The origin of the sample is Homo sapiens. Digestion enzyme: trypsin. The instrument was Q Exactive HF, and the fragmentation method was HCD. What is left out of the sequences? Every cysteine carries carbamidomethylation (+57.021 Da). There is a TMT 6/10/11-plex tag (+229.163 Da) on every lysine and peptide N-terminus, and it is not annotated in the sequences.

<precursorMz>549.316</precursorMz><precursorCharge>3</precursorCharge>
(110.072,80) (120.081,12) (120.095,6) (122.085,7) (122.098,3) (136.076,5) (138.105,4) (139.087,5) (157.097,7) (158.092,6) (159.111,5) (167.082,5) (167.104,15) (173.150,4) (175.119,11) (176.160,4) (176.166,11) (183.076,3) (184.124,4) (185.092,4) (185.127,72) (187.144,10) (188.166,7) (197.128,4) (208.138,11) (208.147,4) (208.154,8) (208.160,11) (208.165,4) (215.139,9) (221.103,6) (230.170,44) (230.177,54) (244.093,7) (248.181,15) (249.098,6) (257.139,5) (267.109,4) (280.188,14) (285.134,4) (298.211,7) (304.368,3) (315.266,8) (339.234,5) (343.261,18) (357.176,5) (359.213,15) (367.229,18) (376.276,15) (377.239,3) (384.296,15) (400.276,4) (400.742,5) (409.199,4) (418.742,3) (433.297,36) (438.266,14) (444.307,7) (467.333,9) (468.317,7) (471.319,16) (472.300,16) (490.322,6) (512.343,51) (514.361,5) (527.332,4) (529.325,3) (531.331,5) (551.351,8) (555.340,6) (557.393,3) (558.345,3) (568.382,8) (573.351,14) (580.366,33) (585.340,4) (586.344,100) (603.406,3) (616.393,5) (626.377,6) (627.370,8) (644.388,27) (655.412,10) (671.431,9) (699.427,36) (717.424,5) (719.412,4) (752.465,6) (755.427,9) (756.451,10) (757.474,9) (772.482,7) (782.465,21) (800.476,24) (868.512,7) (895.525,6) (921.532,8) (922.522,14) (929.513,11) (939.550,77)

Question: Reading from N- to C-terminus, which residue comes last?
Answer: K (lysine).

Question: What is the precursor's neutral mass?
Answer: 1644.926 Da = 3 × (m/z − 1.00728).

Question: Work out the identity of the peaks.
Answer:
- imm. H, 110.072
- imm. F, 120.081
- intact tag, 230.170
- b1, 359.213
- y1, 376.276
- y2, 433.297
- a2, 444.307
- b2, 472.300
- a3, 558.345
- y3, 580.366
- b3, 586.344
- a4, 671.431
- b4, 699.427
- y4, 717.424
- a5, 772.482
- b5-H2O, 782.465
- b5, 800.476
- b6, 929.513

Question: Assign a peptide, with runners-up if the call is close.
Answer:
- ELNLTEHFGK: 99%